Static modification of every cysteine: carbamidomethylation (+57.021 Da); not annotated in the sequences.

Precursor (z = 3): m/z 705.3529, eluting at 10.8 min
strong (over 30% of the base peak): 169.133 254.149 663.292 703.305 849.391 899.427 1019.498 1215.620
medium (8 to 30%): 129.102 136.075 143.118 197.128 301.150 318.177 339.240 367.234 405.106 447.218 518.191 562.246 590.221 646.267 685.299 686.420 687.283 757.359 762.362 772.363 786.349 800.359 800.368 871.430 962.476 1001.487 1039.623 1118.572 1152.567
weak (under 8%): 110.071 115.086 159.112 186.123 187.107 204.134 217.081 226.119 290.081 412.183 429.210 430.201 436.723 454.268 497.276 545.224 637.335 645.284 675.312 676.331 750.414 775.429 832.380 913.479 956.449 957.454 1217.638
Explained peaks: 129.102 = y1-18, 169.133 = internal PV-28, 186.123 = b2, 187.107 = y2-17, 197.128 = internal PV, 204.134 = y2, 217.081 = internal TD, 254.149 = internal PVG, 290.081 = internal CE, 301.150 = b3, 318.177 = y3, 367.234 = internal PVGI, 405.106 = internal DCE, 429.210 = y4-18, 447.218 = y4, 454.268 = internal PVGIS, 518.191 = internal DCEI, 545.224 = y5-17, 562.246 = y5, 590.221 = b5, 645.284 = y6-18, 646.267 = y6-17, 663.292 = y6, 675.312 = a6, 685.299 = b6-18, 703.305 = b6, 762.362 = y7, 772.363 = a7, 800.359 = b7, 849.391 = y8, 871.430 = a8, 899.427 = b8, 956.449 = y18-17^2+, 962.476 = y9, 1001.487 = y10-18, 1019.498 = y10, 1118.572 = y11, 1152.567 = b11, 1215.620 = y12
Putative IDs:
* GKDCEIPVPVGISVTDENGK, 0.99
Theoretical neutral mass: 2113.0361 Da
Explained intensity: 82%
Stretches of unproven order: G1-K2, C4-E5, G19-K20

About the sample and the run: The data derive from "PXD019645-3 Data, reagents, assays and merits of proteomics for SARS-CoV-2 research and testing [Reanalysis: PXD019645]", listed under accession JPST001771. The sample: material: cells. The digesting enzyme was trypsin. MS/MS acquired on Orbitrap Fusion Lumos.